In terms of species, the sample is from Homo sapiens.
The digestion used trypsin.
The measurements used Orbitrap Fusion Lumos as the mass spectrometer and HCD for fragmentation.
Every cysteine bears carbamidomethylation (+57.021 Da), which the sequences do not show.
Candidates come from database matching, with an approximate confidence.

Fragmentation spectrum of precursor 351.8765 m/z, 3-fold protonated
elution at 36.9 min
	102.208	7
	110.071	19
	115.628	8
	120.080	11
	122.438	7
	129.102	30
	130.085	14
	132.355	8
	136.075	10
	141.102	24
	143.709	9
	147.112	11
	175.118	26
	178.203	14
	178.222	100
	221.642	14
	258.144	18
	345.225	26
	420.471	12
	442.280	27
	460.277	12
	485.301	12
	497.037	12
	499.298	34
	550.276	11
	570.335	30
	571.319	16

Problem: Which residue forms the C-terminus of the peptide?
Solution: Arginine (R)

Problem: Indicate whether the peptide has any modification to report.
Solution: Yes, namely a diglycine remnant of ubiquitin on K3.

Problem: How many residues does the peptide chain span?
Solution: Peptide length = 9 residues.

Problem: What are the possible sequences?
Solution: LQK[GG]AGPGLR 99%

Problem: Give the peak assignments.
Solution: 175.118 (y1), 221.642 (y4^2), 345.225 (y3), 442.280 (y4), 499.298 (y5), 570.335 (y6)

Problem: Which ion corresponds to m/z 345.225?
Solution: It is y3 at m/z 345.225: the last 3 residues (GLR), charge 1+.